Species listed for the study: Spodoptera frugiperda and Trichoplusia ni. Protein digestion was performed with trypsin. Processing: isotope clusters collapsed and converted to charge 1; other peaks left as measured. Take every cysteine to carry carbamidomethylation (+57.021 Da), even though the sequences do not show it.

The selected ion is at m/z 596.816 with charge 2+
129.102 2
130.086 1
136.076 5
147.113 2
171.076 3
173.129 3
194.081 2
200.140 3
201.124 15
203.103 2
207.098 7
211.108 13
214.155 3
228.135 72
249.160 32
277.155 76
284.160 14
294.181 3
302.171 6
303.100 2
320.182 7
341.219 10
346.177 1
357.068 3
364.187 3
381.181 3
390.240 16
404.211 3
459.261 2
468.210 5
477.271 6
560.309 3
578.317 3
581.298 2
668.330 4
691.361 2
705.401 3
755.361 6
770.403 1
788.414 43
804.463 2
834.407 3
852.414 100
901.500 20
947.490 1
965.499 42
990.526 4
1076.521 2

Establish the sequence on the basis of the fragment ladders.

The neutral mass of the precursor (m/z 596.816, 2+) is 1191.617 Da.

The y series is read from the C-terminus and starts from water plus a proton (19.018):
y1 147.113: +128.095 = K
y3 381.181: +234.068 = a gap consistent with M(+15.99) + S
y4 468.210: +87.029 = S
y5 581.298: +113.088 = L/I
y6 668.330: +87.032 = S
y7 755.361: +87.031 = S
y8 852.414: +97.053 = P
y9 965.499: +113.085 = L/I
Step from the last y ion to MH+: 227.13 = a gap consistent with A + R, or L/I + N, or Q + V

Reading from the N-terminal end, the b series starts at a proton (1.007):
b2 228.135: +227.128 = a gap consistent with A + R, or L/I + N, or Q + V
b3 341.219: +113.084 = L/I

Together the steps give [gap 227.128]LPSSLS[gap 234.068]K, with each open stretch written as its mass. Leu and Ile weigh the same, so both are written L.

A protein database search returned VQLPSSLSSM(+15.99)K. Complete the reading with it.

The gap of 227.128 is VQ, calculated 227.127.
The gap of 234.068 is SM(+15.99), calculated 234.067.
Whole peptide: calculated 1191.617 Da, measured 1191.617.

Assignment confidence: 99%
Peak labels: 129.102 [y1-H2O], 130.086 [y1-NH3], 147.113 [y1], 173.129 [internal SL-CO], 200.140 [a2], 201.124 [internal SL], 211.108 [b2-NH3], 228.135 [b2], 341.219 [b3], 381.181 [y3], 468.210 [y4], 581.298 [y5], 668.330 [y6], 691.361 [y7-CH4SO], 755.361 [y7], 788.414 [y8-CH4SO], 834.407 [y8-H2O], 852.414 [y8], 901.500 [y9-CH4SO], 947.490 [y9-H2O], 965.499 [y9], 1076.521 [y10-NH3]